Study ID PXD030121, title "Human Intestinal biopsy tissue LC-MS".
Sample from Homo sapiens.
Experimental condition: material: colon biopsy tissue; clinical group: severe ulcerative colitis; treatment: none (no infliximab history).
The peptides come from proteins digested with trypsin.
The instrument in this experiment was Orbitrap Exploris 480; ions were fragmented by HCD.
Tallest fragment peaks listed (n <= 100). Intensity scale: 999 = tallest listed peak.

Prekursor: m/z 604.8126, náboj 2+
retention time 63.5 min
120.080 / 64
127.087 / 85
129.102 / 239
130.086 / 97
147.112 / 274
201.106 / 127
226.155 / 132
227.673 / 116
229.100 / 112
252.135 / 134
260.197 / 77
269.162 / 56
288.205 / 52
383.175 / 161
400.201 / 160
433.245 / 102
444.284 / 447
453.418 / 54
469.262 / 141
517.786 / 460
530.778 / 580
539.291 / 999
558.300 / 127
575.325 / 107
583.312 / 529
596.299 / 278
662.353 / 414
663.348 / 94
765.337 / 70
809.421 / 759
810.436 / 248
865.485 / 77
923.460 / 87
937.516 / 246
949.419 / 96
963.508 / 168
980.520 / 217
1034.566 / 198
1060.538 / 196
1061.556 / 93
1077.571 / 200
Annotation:
539.291	y9++
809.421	y7
530.778	y9-NH3++
444.284	y4
662.353	y6
596.299	precursor-NH3++
147.112	y1
129.102	y1-H2O
980.520	y8
1077.571	y9
1060.538	y9-NH3
383.175	b6++
400.201	b3
201.106	a2
558.300	y5-NH3
229.100	b2
575.325	y5
130.086	y1-NH3
949.419	b8
260.197	y2
765.337	b6
120.080	Imm-F
269.162	int. PK[Carbamyl]
Proposed sequence: MPK[Carbamyl]FSMPSLK [80%] / [Carbamyl]-MPKFSMPSLK [10%]
Positional isomers that this scan does not fully resolve.
Organism: Homo sapiens